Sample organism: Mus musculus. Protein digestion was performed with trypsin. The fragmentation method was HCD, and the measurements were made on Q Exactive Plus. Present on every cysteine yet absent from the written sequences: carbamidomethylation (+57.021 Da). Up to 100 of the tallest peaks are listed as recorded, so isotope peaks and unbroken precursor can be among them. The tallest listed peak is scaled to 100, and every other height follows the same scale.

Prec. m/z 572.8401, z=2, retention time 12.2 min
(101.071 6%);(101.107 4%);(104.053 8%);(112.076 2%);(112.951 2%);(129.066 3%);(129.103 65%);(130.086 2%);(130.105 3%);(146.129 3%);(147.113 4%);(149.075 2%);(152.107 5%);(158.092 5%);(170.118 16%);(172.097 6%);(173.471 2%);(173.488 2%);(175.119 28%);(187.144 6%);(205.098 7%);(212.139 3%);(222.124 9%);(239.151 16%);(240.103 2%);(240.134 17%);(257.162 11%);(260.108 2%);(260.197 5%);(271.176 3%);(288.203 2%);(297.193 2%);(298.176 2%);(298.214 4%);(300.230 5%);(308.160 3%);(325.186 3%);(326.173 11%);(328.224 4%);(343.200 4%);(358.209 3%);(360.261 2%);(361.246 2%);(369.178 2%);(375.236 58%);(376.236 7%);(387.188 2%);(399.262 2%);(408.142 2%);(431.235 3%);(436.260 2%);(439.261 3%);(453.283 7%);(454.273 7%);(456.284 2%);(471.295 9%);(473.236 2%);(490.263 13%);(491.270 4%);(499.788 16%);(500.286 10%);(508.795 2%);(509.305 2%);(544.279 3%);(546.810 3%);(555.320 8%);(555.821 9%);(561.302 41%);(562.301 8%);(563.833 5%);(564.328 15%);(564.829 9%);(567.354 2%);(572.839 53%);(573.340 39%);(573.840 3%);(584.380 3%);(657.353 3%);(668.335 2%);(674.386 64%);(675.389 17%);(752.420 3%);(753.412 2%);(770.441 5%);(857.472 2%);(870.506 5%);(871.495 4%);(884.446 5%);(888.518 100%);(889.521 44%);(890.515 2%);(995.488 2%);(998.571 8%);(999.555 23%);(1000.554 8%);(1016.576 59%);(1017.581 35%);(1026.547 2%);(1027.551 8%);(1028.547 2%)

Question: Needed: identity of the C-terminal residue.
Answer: The residue is arginine (R).

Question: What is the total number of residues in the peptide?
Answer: The peptide is 9 residues long.

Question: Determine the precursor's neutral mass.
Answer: The calculation (m/z − 1.00728) × 2 returns 1143.666 Da.

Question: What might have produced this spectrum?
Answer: KQK[hydroxyisobutyryl]LADSLR 90%

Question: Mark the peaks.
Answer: 175.12 -> y1, 288.20 -> y2, 375.24 -> y3, 490.26 -> y4, 561.30 -> y5, 674.39 -> y6, 888.52 -> y7, 1016.58 -> y8, 508.80 -> y8++, 257.16 -> b2, 471.30 -> b3, 584.38 -> b4, 770.44 -> b6, 857.47 -> b7, 158.09 -> y1-NH3, 271.18 -> y2-NH3, 358.21 -> y3-NH3, 473.24 -> y4-NH3, 544.28 -> y5-NH3, 657.35 -> y6-NH3, 870.51 -> y7-H2O, 871.50 -> y7-NH3, 998.57 -> y8-H2O, 999.56 -> y8-NH3, 499.79 -> y8-H2O++, 239.15 -> b2-H2O, 240.13 -> b2-NH3, 453.28 -> b3-H2O, 454.27 -> b3-NH3, 567.35 -> b4-NH3, 753.41 -> b6-NH3, 101.11 -> a1, 563.83 -> precursor-H2O++, 564.33 -> precursor-NH3++, 572.84 -> precursor++, 300.23 -> int. K[hydroxyisobutyryl]L-CO, 328.22 -> int. K[hydroxyisobutyryl]L, 343.20 -> int. QK[hydroxyisobutyryl], 387.19 -> int. LADS, 399.26 -> int. K[hydroxyisobutyryl]LA, 456.28 -> int. QK[hydroxyisobutyryl]L, 101.07 -> immonium Q, 376.24 -> y3 M+1, 491.27 -> y4 M+1, 500.29 -> y8-H2O++ M+1, 562.30 -> y5 M+1, 564.83 -> precursor-NH3++ M+1, 573.34 -> precursor++ M+1, 573.84 -> precursor++ M+2, 675.39 -> y6 M+1, 889.52 -> y7 M+1, 1000.55 -> y8-NH3 M+1, 1017.58 -> y8 M+1

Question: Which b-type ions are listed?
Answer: b2, b3, b4, b6 and b7.

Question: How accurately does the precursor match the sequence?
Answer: The theoretical value, m/z 572.8379, yields a relative error of +3.9 ppm.

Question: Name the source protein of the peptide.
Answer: Spectrin alpha chain, non-erythrocytic 1 (Sptan1, P16546), residues 777 to 785.